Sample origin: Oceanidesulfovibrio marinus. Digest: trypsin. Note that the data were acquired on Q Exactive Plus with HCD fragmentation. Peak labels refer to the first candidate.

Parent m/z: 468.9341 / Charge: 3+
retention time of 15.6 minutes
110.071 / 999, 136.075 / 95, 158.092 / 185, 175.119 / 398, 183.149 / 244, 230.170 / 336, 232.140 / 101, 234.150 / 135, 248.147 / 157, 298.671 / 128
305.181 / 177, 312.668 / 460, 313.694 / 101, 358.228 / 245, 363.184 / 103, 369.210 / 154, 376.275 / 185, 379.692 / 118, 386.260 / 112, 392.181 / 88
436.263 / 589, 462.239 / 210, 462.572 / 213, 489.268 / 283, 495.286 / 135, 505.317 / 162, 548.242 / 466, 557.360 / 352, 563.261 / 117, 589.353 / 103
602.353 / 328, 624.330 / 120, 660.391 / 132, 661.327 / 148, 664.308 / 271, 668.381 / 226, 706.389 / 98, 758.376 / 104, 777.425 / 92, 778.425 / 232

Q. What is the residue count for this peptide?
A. Its length is 7 residues.

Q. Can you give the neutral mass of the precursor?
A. Neutral mass = 3 × (m/z − 1.00728) = 1403.780 Da.

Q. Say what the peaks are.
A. y1 = 376.275, y2 = 505.317, y3 = 668.381, b1 = 358.228, b2 = 495.286, b2²⁺ = 248.147, b3 = 624.330, b3²⁺ = 312.668, b4²⁺ = 369.210, immonium H = 110.071, immonium Y = 136.075, tag ion = 230.170

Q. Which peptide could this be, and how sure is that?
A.
#1 [TMT6plex]-QHELYEK[TMT6plex] (99%)